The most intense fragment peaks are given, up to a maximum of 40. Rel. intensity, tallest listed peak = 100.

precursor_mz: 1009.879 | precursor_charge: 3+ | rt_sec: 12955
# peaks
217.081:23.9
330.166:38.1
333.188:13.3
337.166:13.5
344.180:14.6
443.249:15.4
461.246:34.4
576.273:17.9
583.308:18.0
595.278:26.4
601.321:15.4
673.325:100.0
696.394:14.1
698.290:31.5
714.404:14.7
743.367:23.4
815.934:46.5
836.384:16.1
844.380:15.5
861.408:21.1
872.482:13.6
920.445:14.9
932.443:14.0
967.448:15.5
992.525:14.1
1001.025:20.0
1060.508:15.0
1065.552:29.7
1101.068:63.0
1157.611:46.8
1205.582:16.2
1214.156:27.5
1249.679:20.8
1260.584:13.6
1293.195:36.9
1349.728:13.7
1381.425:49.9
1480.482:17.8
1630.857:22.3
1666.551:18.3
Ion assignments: y6 = 743.367; y14 = 1630.857; y14²⁺ = 815.934; y15²⁺ +I = 872.482; y17²⁺ +QE = 1001.025; y18²⁺ +E = 1065.552; y19²⁺ +A = 1101.068; y20²⁺ +L = 1157.611; y21²⁺ +L = 1214.156; y22²⁺ +A = 1249.679; y23²⁺ +S = 1293.195; y24²⁺ +L = 1349.728; b2 +SE = 217.081; b3 +L = 330.166; b4 +L = 443.249; b6 +SA = 601.321; b7 +L = 714.404; y17-NH3²⁺ = 992.525; b6-H2O = 583.308; b7-H2O = 696.394
Peptide candidates:
* SELLSALLAEQEIPHNLLNAKPENVER: 0.90
Neutral mass: 3026.615 Da; Stretches of unproven order: S1-E2, Q11-E12, P14-K21, P22-R27

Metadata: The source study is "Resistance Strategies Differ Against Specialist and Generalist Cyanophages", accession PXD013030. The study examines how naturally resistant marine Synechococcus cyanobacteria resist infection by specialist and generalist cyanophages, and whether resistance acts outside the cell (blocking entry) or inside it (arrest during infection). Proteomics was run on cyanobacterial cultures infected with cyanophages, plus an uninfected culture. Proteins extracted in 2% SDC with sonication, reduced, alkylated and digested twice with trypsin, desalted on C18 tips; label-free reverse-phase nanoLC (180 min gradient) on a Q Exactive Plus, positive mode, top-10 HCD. Sample details: organism: Synechococcus; treatment: uninfected. Protease for the digest: trypsin. Fragmentation technique: HCD.